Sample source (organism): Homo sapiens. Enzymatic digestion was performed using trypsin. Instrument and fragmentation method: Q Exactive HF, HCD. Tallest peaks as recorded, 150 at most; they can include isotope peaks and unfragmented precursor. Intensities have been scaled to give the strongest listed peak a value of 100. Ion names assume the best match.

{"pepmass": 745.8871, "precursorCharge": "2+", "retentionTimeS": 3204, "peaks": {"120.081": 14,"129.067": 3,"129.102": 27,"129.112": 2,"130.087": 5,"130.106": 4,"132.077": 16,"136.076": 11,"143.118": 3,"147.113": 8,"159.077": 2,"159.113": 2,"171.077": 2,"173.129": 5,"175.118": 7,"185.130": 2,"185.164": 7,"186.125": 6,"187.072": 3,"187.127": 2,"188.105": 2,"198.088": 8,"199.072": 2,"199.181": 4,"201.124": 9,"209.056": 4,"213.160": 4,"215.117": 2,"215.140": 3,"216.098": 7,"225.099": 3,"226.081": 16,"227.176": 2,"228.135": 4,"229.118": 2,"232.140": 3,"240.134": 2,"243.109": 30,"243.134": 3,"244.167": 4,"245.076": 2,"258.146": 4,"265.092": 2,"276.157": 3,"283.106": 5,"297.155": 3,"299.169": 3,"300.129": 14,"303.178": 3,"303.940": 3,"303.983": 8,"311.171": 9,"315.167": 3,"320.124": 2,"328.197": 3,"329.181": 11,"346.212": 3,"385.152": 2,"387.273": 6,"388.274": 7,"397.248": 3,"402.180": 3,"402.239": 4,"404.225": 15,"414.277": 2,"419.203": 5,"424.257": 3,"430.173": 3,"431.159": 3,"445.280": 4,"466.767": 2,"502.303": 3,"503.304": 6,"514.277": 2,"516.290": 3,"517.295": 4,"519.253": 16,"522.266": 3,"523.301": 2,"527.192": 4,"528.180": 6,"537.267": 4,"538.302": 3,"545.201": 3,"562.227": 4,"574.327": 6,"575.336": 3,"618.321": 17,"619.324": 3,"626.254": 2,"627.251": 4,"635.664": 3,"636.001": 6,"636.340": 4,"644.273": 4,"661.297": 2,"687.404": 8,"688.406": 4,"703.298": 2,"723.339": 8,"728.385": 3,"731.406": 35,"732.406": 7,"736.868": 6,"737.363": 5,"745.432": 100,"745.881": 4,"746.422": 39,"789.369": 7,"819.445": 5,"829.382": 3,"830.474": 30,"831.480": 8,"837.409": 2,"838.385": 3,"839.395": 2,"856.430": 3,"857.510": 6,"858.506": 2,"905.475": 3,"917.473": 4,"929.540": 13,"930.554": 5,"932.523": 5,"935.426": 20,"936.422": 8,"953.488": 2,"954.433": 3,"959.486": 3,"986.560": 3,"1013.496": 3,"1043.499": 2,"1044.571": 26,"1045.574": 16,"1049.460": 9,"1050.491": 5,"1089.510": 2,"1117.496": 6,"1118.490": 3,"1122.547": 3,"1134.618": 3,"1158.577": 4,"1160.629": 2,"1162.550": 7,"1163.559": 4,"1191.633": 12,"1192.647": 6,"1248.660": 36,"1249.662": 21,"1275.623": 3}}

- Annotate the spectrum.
  175.118 [y1], 232.140 [y2], 303.178 [y3], 404.225 [y4], 519.253 [y5], 618.321 [y6], 731.406 [y7], 830.474 [y8], 929.540 [y9], 1044.571 [y10], 1191.633 [y11], 1248.660 [y12], 243.109 [b2], 300.129 [b3], 562.227 [b5], 661.297 [b6], 514.277 [y10-NH3 2+], 225.099 [b2-H2O], 226.081 [b2-NH3], 283.106 [b3-NH3], 430.173 [b4-NH3], 545.201 [b5-NH3], 644.273 [b6-NH3], 215.117 [a2], 745.881 [precursor 2+], 129.067 [int AG], 185.164 [int VL-CO], 213.160 [int VL], 320.124 [int GFD], 120.081 [imm. F], 129.112 [imm. R], 619.324 [y6 13C], 732.406 [y7 13C], 831.480 [y8 13C], 1045.574 [y10 13C], 1192.647 [y11 13C], 1249.662 [y12 13C]

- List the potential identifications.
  {"NQGFDVVLVDTAGR": "almost certain"}

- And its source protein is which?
  Signal recognition particle receptor subunit alpha (SRPRA, P08240), residues 511 to 524.

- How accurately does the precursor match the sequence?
  +4.8 ppm, based on a calculated m/z of 745.8835.